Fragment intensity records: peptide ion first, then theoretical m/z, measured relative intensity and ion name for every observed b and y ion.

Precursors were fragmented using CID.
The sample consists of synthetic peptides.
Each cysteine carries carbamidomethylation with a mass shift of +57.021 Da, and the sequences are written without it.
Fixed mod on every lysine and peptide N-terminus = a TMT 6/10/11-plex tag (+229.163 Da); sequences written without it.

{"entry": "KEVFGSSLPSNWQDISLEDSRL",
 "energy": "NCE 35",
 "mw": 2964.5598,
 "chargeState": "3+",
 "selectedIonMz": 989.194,
 "masses": [358.739, 375.235, 408.273, 466.756, 481.807, 490.262, 510.318, 553.834, 587.428, 588.299, 597.350, 619.305, 653.892, 681.338, 702.419, 716.471, 732.389, 738.360, 745.935, 802.956, 815.539, 819.421, 830.402, 886.944, 895.996, 930.460, 932.505, 960.025, 962.608, 1017.538, 1019.629, 1047.532, 1074.080, 1076.021, 1106.661, 1117.597, 1174.139, 1175.590, 1193.693, 1238.660, 1296.173, 1306.777, 1361.670, 1475.713, 1490.862, 1562.745, 1604.905, 1659.797, 1772.881, 1790.984, 1859.913],
 "heights": [13, 35, 7, 1, 11, 12, 16, 24, 8, 71, 58, 15, 62, 2, 5, 7, 17, 2, 8, 29, 10, 74, 61, 15, 35, 2, 54, 28, 10, 100, 10, 42, 57, 3, 10, 20, 7, 49, 23, 20, 62, 77, 19, 8, 3, 8, 4, 66, 1, 2, 1],
 "annotation": ["b_2^2", "y_3", "b_3^2", "y_8^2", "b_4^2", "y_4", "b_5^2", "b_6^2", "b_1", "y_10^2", "b_7^2", "y_5", "b_8^2", "y_11^2", "b_9^2", "b_2", "y_6", "y_12^2", "b_10^2", "b_11^2", "b_3", "y_7", "y_14^2", "y_15^2", "b_12^2", "y_16^2", "y_8", "b_13^2", "b_4", "b_14^2", "b_5", "y_9", "b_15^2", "y_19^2", "b_6", "b_16^2", "b_17^2", "y_10", "b_7", "b_18^2", "b_19^2", "b_8", "y_11", "y_12", "b_10", "y_13", "b_11", "y_14", "y_15", "b_12", "y_16"]}

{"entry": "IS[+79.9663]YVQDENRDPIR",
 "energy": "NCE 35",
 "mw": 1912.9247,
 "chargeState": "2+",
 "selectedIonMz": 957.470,
 "masses": [385.256, 500.283, 656.384, 702.847, 770.427, 772.384, 786.346, 899.469, 900.443, 1014.496, 1015.470, 1144.512, 1241.623, 1404.687, 1414.656, 1529.683, 1739.820],
 "heights": [33, 2, 1, 1, 6, 2, 2, 100, 28, 2, 10, 2, 1, 2, 3, 15, 1],
 "annotation": ["y_3", "y_4", "y_5", "y_11^2", "y_6", "b_4", "y_12^2", "y_7", "b_5", "y_8", "b_6", "b_7", "y_10", "y_11", "b_9", "b_10", "b_12"]}

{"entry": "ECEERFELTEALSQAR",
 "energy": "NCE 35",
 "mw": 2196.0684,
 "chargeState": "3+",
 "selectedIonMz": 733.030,
 "masses": [359.213, 374.215, 461.247, 467.219, 519.243, 540.753, 574.331, 605.274, 645.368, 648.286, 661.816, 710.881, 774.410, 775.402, 777.329, 812.380, 839.923, 868.922, 875.458, 912.438, 919.939, 933.430, 976.467, 988.542, 1011.986, 1117.585, 1264.653],
 "heights": [5, 2, 6, 14, 5, 3, 9, 29, 29, 44, 9, 61, 11, 100, 48, 32, 5, 18, 12, 9, 15, 2, 12, 21, 11, 2, 6],
 "annotation": ["b_1", "y_3", "y_4", "b_5^2", "b_2", "b_6^2", "y_5", "b_7^2", "y_6", "b_3", "b_8^2", "y_12^2", "y_7", "y_13^2", "b_4", "b_11^2", "y_14^2", "b_12^2", "y_8", "b_13^2", "y_15^2", "b_5", "b_14^2", "y_9", "b_15^2", "y_10", "y_11"]}

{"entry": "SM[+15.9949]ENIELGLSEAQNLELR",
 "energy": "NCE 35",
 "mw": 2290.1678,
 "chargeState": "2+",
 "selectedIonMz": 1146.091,
 "masses": [843.468, 949.450, 1059.543, 1062.534, 1229.648, 1232.639, 1342.733, 1471.775, 1698.902],
 "heights": [60, 40, 60, 40, 100, 20, 80, 60, 20],
 "annotation": ["y_7", "b_6", "y_9", "b_7", "y_11", "b_9", "y_12", "y_13", "y_15"]}

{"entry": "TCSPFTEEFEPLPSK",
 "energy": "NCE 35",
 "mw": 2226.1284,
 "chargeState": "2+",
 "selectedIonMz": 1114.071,
 "masses": [331.218, 376.276, 463.308, 491.249, 560.361, 578.281, 673.445, 770.497, 822.402, 899.540, 923.449, 1046.608, 1052.492, 1175.651, 1181.535, 1304.694, 1328.603, 1405.741, 1457.646, 1552.810, 1554.698, 1649.862, 1667.782, 1736.894, 1851.867, 1896.925],
 "heights": [2, 13, 7, 7, 100, 17, 6, 85, 13, 9, 12, 20, 25, 15, 34, 9, 28, 9, 89, 2, 9, 21, 44, 5, 3, 3],
 "annotation": ["b_1", "y_1", "y_2", "b_2", "y_3", "b_3", "y_4", "y_5", "b_5", "y_6", "b_6", "y_7", "b_7", "y_8", "b_8", "y_9", "b_9", "y_10", "b_10", "y_11", "b_11", "y_12", "b_12", "y_13", "b_14", "y_14"]}

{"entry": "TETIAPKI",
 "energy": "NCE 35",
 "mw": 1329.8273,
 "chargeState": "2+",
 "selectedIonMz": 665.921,
 "masses": [331.218, 385.771, 460.260, 489.360, 500.816, 561.308, 586.413, 600.374, 674.392, 745.429, 770.534, 871.581, 1000.624],
 "heights": [10, 3, 29, 3, 2, 33, 100, 49, 24, 64, 15, 28, 15],
 "annotation": ["b_1", "y_5^2", "b_2", "y_2", "y_7^2", "b_3", "y_3", "b_7^2", "b_4", "b_5", "y_5", "y_6", "y_7"]}

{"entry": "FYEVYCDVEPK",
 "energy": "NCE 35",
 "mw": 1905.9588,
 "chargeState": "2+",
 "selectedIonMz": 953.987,
 "masses": [376.276, 377.239, 473.328, 540.302, 602.371, 669.345, 701.440, 768.413, 816.466, 931.476, 976.497, 1091.507, 1139.560, 1206.534, 1238.629, 1305.602, 1367.671, 1434.645, 1530.735, 1531.698],
 "heights": [9, 11, 100, 11, 8, 48, 37, 37, 9, 20, 12, 8, 30, 66, 16, 20, 6, 59, 8, 6],
 "annotation": ["y_1", "b_1", "y_2", "b_2", "y_3", "b_3", "y_4", "b_4", "y_5", "b_5", "y_6", "b_6", "y_7", "b_7", "y_8", "b_8", "y_9", "b_9", "y_10", "b_10"]}

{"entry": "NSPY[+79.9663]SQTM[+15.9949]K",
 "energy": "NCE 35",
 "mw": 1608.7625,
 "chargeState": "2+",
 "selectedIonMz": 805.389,
 "masses": [344.213, 376.276, 376.712, 431.245, 523.311, 528.298, 541.743, 590.270, 624.359, 633.786, 752.417, 771.328, 839.449, 858.360, 986.418, 1082.479, 1087.466, 1179.532, 1234.501, 1266.564],
 "heights": [40, 65, 27, 96, 12, 3, 3, 4, 17, 2, 27, 19, 10, 3, 10, 6, 3, 100, 7, 23],
 "annotation": ["b_1", "y_1", "y_4^2", "b_2", "y_2", "b_3", "y_6^2", "y_7^2", "y_3", "y_8^2", "y_4", "b_4", "y_5", "b_5", "b_6", "y_6", "b_7", "y_7", "b_8", "y_8"]}

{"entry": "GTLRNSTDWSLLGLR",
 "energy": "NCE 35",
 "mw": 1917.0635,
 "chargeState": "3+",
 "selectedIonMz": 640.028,
 "masses": [287.192, 329.716, 345.224, 386.237, 388.239, 429.753, 458.309, 480.277, 501.323, 530.793, 537.791, 571.393, 574.309, 657.424, 658.425, 674.346, 709.381, 730.888, 765.923, 771.467, 787.430, 815.941, 816.447, 844.504, 858.500, 872.483, 959.547, 1060.579, 1147.611, 1261.654],
 "heights": [1, 7, 5, 3, 3, 1, 9, 4, 11, 1, 100, 6, 1, 2, 14, 15, 3, 14, 2, 1, 16, 35, 10, 75, 4, 14, 6, 2, 2, 3],
 "annotation": ["b_1", "y_6^2", "y_3", "b_5^2", "b_2", "b_6^2", "y_4", "b_7^2", "b_3", "y_9^2", "b_8^2", "y_5", "y_10^2", "b_4", "y_6", "b_10^2", "y_12^2", "b_11^2", "y_13^2", "b_5", "b_12^2", "b_13^2", "y_14^2", "y_7", "b_6", "b_14^2", "b_7", "y_9", "y_10", "y_11"]}